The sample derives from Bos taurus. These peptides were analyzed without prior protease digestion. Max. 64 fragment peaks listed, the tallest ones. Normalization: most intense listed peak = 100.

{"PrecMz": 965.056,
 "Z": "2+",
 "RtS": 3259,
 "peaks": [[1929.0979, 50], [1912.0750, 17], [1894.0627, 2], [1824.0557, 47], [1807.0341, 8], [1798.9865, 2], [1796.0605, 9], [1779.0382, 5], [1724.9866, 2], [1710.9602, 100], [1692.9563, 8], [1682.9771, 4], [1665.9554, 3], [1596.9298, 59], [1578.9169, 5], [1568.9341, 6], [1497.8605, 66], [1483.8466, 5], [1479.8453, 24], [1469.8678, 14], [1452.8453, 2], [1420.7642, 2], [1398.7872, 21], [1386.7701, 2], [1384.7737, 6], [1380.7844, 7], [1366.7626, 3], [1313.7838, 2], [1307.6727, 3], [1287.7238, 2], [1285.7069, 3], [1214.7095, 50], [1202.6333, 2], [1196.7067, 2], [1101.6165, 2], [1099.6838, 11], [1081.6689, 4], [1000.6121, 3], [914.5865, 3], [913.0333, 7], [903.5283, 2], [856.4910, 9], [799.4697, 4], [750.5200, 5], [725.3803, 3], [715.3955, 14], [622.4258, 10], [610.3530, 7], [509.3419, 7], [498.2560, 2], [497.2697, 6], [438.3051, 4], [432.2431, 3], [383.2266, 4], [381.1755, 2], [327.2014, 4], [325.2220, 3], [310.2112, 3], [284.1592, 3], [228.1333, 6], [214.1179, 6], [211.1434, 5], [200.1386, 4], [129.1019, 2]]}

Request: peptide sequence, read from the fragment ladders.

Precursor m/z = 965.056, charge = 2+, neutral mass = 1928.097 Da.

y-ion ladder, read starting at the C-terminus, from H2O plus a proton (19.018):
y? 432.2431: +413.2253 = a gap that this step does not resolve
y? 715.3955: +283.1524 = a gap that this step does not resolve
y? 1307.6727: +592.2772 = a gap that this step does not resolve
y? 1420.7642: +113.0915 = L/I
MH+ exceeds the last y ion by 508.34, corresponding to a gap that this step does not resolve

Reading from the N-terminal end, the b series starts at a proton (1.007):
b2 211.1434: +210.1361 = maybe L/I + P; order not shown
b3 310.2112: +99.0678 = V
b4 438.3051: +128.0939 = K
b5 509.3419: +71.0368 = A
b6 622.4258: +113.0839 = L/I
b7 750.5200: +128.0942 = K
b9 1000.6121: +250.0921 = maybe C + F, or S + Y; order not shown
b10 1099.6838: +99.0717 = V
b11 1214.7095: +115.0257 = D
b13 1398.7872: +184.0777 = maybe P + S; order not shown
b14 1497.8605: +99.0733 = V
b15 1596.9298: +99.0693 = V
b16 1710.9602: +114.0304 = N
b17 1824.0557: +113.0955 = L/I
Remaining mass between the last b ion and MH+ - H2O: 87.04 = S

What the steps support is [gap 210.1361]VKALK[gap 250.0921]VD[gap 184.0777]VVNLS; they leave the rest open. L is written for L/I.

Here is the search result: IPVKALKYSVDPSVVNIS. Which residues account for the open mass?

210.1361 Da is IP, whose residues add up to 210.137.
250.0921 Da is YS, whose residues add up to 250.095.
184.0777 Da is PS, whose residues add up to 184.085.
Whole peptide: calculated 1928.098 Da, measured 1928.097.

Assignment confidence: 99%
Identified fragments: internal KA 200.1386, b2 211.1434, internal VN 214.1179, internal NI 228.1333, internal PSV 284.1592, b3 310.2112, internal PVK 325.2220, internal VNI 327.2014, internal PSVV 383.2266, y4 432.2431, b4 438.3051, internal PSVVN 497.2697, b5 509.3419, internal PSVVNI 610.3530, b6 622.4258, y7 715.3955, b7 750.5200, b17-H2O++ 903.5283, b9 1000.6121, b10-H2O 1081.6689, b10 1099.6838, b11-H2O 1196.7067, b11 1214.7095, y12 1307.6727, b13-H2O 1380.7844, b13 1398.7872, y13 1420.7642, a14 1469.8678, b14-H2O 1479.8453, b14 1497.8605, a15 1568.9341, b15-H2O 1578.9169, b15 1596.9298, a16 1682.9771, b16-H2O 1692.9563, b16 1710.9602, a17 1796.0605, y17-NH3 1798.9865, b17-NH3 1807.0341, b17 1824.0557, prec 1929.0979